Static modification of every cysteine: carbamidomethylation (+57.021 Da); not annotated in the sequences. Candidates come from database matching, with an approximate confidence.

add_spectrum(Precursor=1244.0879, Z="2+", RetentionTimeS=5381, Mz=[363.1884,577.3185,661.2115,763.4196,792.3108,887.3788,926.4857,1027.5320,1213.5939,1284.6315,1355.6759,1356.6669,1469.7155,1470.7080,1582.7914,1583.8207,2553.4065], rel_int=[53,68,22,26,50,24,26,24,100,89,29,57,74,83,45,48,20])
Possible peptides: {"ISMSEEDLLNAAGETYSVTLSEK": "99%"}
Mods: none | Mass error: -4.9 ppm | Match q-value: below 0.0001 | From protein: Plastocyanin, chloroplastic (PETE, P17340) | Precursor neutral mass: 2486.161 Da
Fragment matches: 363.1884 is y(3) +SEK; 577.3185 is y(5) +TL; 763.4196 is y(7) +SV; 926.4857 is y(8) +Y; 1027.5320 is y(9) +T; 1213.5939 is y(11) +GE; 1284.6315 is y(12) +A; 1355.6759 is y(13) +A; 1469.7155 is y(14) +N; 1582.7914 is y(15) +L; 792.3108 is b(7); 887.3788 is b(8)-H2O; 1470.7080 is y(14) M+1

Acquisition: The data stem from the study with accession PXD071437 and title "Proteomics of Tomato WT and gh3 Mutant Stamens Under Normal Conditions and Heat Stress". Species: Solanum lycopersicum. Conditions of this sample: strain: Micro-Tom; material: stamens from 10 mm floral buds. The peptides result from digestion with trypsin. Run on Q Exactive.